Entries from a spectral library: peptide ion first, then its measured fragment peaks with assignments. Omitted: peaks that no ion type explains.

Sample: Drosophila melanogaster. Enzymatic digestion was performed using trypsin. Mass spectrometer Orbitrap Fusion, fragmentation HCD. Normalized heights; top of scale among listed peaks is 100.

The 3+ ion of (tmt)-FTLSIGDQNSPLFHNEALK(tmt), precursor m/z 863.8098
    120.081;14 = F immonium
    183.149;12 = PL-CO internal
    211.144;11 = PL internal
    230.170;100 = cleaved tag
    244.092;8 = DQ internal
    252.109;9 = HN internal
    257.139;8 = FH-CO internal
    285.134;12 = FH internal
    349.243;7 = a1
    376.275;68 = y1
    377.238;18 = b1
    470.773;16 = y6++
    478.285;22 = b2
    489.359;30 = y2
    544.307;5 = y7++
    560.396;36 = y3
    563.375;5 = a3
    591.369;29 = b3
    649.376;7 = y9++
    649.877;9 = y9++ isotope
    660.392;13 = b4-H2O
    671.427;7 = y4-H2O
    678.401;44 = b4
    689.439;28 = y4
    763.490;6 = a5
    773.474;13 = b5-H2O
    786.456;6 = y5-NH3
    791.485;30 = b5
    803.482;64 = y5
    848.509;13 = b6
    940.540;39 = y6
    963.533;48 = b7
    1087.608;13 = y7
    1088.610;13 = y7 isotope
    1091.593;14 = b8
    1205.634;11 = b9
    1206.637;14 = b9 isotope
    1264.668;6 = a10
    1274.655;9 = b10-H2O
    1275.659;9 = b10-H2O isotope
    1292.666;13 = b10
    1293.669;14 = b10 isotope
    1297.745;10 = y9
Match confidence: almost certain, 99%

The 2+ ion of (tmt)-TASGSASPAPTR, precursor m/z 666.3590
    158.092;14 = y1-NH3
    171.112;9 = PT-CO internal
    175.119;75 = y1
    199.107;18 = PT internal
    216.097;7 = ASG internal
    230.170;100 = cleaved tag
    259.139;16 = y2-NH3
    303.222;23 = a1
    331.217;46 = b1
    356.192;90 = y3-NH3
    373.218;24 = y3
    374.259;13 = a2
    402.254;28 = b2
    489.286;18 = b3
    524.281;23 = y5-NH3
    541.308;27 = y5
    546.307;15 = b4
    605.345;7 = a5
    615.327;7 = b5-H2O
    628.340;16 = y6
    633.339;32 = b5
    657.352;31 = precursor-H2O++
    676.380;12 = a6
    686.364;7 = b6-H2O
    699.377;11 = y7
    704.376;47 = b6
    763.413;15 = a7
    773.397;30 = b7-H2O
    786.408;10 = y8
    791.408;88 = b7
    843.431;21 = y9
    888.461;9 = b8
    930.462;43 = y10
    931.504;19 = a9
    959.497;62 = b9
    1001.499;58 = y11
Match confidence: almost certain, 99%

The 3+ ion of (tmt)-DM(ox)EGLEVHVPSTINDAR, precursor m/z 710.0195
    158.092;2 = y1-NH3
    175.119;9 = y1
    209.139;11 = VH-CO internal
    230.170;14 = cleaved tag
    237.134;8 = VH internal
    246.155;38 = y2
    268.128;4 = PST-H2O internal
    286.139;3 = PST internal
    317.201;3 = a1
    345.196;4 = b1
    429.197;4 = EGLE internal
    546.779;4 = y10-NH3++
    547.280;4 = y10-NH3++ isotope
    557.276;3 = b3-CH4SO
    578.778;6 = b8++
    614.296;6 = b4-CH4SO
    621.274;3 = b3
    628.291;3 = PSTIND internal
    678.295;13 = b4
    689.356;3 = y6
    727.381;8 = b5-CH4SO
    763.383;3 = a5
    776.388;6 = y7
    791.379;13 = b5
    855.431;6 = y8-H2O
    856.423;38 = b6-CH4SO
    873.441;100 = y8
    892.427;3 = y16++
    920.421;46 = b6
    955.492;25 = b7-CH4SO
    972.509;12 = y9
    991.494;4 = a7
    1019.490;37 = b7
    1109.567;4 = y10
Match confidence: almost certain, 99%

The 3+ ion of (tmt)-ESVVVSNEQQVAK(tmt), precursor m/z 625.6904
    202.082;7 = SN internal
    226.082;3 = NE-H2O internal
    230.170;20 = cleaved tag
    240.098;13 = EQ-H2O internal
    244.093;5 = NE internal
    257.124;4 = QQ internal
    258.108;3 = EQ internal
    313.114;3 = SNE-H2O internal
    331.124;8 = SNE internal
    331.217;3 = a1
    359.212;6 = b1
    372.151;2 = NEQ internal
    376.275;38 = y1
    430.193;2 = VSNE internal
    446.245;13 = b2
    447.312;100 = y2
    517.318;10 = a3
    527.302;4 = b3-H2O
    545.313;53 = b3
    546.381;52 = y3
    616.387;7 = a4
    644.381;99 = b4
    656.430;3 = y4-H2O
    657.412;11 = y4-NH3
    674.440;24 = y4
    715.455;4 = a5
    743.450;55 = b5
    785.471;6 = y5-NH3
    802.497;6 = y5
    812.471;11 = b6-H2O
    830.482;18 = b6
    916.530;2 = a7
    926.515;5 = b7-H2O
    944.525;11 = b7
    1045.573;3 = a8
    1073.567;12 = b8
    1201.626;3 = b9
Match confidence: almost certain, 99%

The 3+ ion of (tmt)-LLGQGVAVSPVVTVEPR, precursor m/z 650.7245
    143.118;4 = LG-CO internal
    157.097;4 = GV internal
    169.134;14 = PV-CO internal
    171.113;3 = LG internal
    175.119;5 = y1
    185.092;4 = SP internal
    186.087;2 = GQ internal
    187.108;4 = VS internal
    197.129;13 = PV internal
    201.123;2 = VT internal
    230.170;7 = cleaved tag
    240.134;2 = AVS-H2O internal
    255.145;10 = y2-NH3
    258.145;4 = AVS internal
    266.150;2 = VSP-H2O internal
    272.172;42 = y2
    284.160;6 = VSP internal
    296.197;6 = PVV internal
    315.259;3 = a1
    343.254;10 = b1
    383.229;3 = VSPV internal
    397.244;3 = PVVT internal
    399.258;7 = VVTV internal
    401.214;3 = y3
    448.764;3 = y8++
    456.338;13 = b2
    500.283;6 = y4
    513.360;13 = b3
    601.331;24 = y5
    613.424;5 = a4
    625.356;2 = PVVTVE internal
    641.419;22 = b4
    670.446;2 = a5
    681.413;2 = b5-NH3
    698.440;100 = b5
    700.399;34 = y6
    769.514;14 = a6
    797.509;43 = b6
    799.468;14 = y7
    840.551;3 = a7
    868.546;53 = b7
    896.521;62 = y8
    939.619;2 = a8
    967.615;8 = b8
    983.553;33 = y9
    1036.636;3 = b9-H2O
    1054.646;5 = b9
    1082.621;10 = y10
    1153.658;9 = y11
Match confidence: almost certain, 99%

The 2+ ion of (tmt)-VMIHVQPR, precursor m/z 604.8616
    158.092;10 = y1-NH3
    175.119;36 = y1
    230.170;100 = cleaved tag
    255.145;24 = y2-NH3
    272.171;19 = y2
    301.243;22 = a1
    329.238;28 = b1
    355.714;40 = b4++
    365.192;11 = HVQ internal
    382.190;9 = MIH internal
    400.229;7 = y3
    405.248;8 = b5++
    460.278;36 = b2
    469.277;7 = b6++
    481.258;7 = MIHV internal
    499.298;8 = y4
    545.368;9 = a3
    573.362;56 = b3
    619.330;5 = y5-NH3
    636.357;18 = y5
    682.426;8 = a4
    710.421;40 = b4
    749.440;14 = y6
    809.490;15 = b5
    880.481;35 = y7
    937.549;11 = b6
Match confidence: almost certain, 99%